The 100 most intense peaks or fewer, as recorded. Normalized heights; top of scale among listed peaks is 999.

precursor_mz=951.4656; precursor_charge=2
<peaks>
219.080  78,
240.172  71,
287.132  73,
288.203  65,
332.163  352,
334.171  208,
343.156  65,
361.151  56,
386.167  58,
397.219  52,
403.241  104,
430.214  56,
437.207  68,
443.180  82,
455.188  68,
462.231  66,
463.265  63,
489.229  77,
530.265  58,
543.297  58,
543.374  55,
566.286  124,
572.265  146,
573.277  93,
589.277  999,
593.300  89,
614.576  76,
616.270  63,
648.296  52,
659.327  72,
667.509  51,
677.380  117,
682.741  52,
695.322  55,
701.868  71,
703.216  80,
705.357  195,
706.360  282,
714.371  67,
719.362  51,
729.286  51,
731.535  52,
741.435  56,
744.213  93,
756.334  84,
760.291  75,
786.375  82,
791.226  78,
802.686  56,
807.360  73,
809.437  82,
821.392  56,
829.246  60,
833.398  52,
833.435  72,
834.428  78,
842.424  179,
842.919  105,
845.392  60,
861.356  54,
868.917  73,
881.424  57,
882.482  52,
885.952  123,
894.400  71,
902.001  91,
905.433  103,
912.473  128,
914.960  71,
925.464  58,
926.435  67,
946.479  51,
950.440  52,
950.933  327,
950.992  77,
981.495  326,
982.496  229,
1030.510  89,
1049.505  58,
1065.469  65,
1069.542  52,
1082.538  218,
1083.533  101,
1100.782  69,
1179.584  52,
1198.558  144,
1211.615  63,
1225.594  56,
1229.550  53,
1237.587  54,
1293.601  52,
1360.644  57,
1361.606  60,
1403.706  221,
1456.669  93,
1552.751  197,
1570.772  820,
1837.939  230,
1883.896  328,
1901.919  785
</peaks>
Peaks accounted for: 288.203 y2+ | 566.286 y4+ | 981.495 y9+ | 1082.538 y10+ | 1360.644 y12+ | 1570.772 y14+ | 842.424 y15++ | 219.080 b2+ | 332.163 b3+ | 705.357 b6+ | 1065.469 b10+ | 1179.584 y11-H2O+ | 1456.669 y13-NH3+ | 1552.751 y14-H2O+ | 833.435 y15-H2O++ | 1901.919 precursor+ | 489.229 internal-PLYD | 842.919 y15++ M+1 | 982.496 y9+ M+1 | 1083.533 y10+ M+1
Best candidate: AM(ox)LPLYDTGSGTIYDLR (0.99)
Theoretical neutral mass: 1900.9241 Da | Precursor error: -3.9 ppm | Bonds covered: 9 of 16 | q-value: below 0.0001 | Source protein: D-glucuronyl C5-epimerase (GLCE, O18756) | Taxon: Bos taurus

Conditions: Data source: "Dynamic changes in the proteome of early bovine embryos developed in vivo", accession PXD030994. The sample was taken from Bos taurus. Embryo pools lysed, reduced, alkylated and Trypsin/LysC digested with PreOmics iST kit; one embryo-equivalent (~300 ng) on Aurora C18 nanoLC column, 120 min gradient, timsTOF Pro DDA-PASEF; spectral counting quantification. The sample: strain: Holstein (donor dams); material: pooled embryos; setting: developed in vivo; time: blastocyst. Proteins were cut into peptides with trypsin. What were the spectra measured on? timsTOF Pro.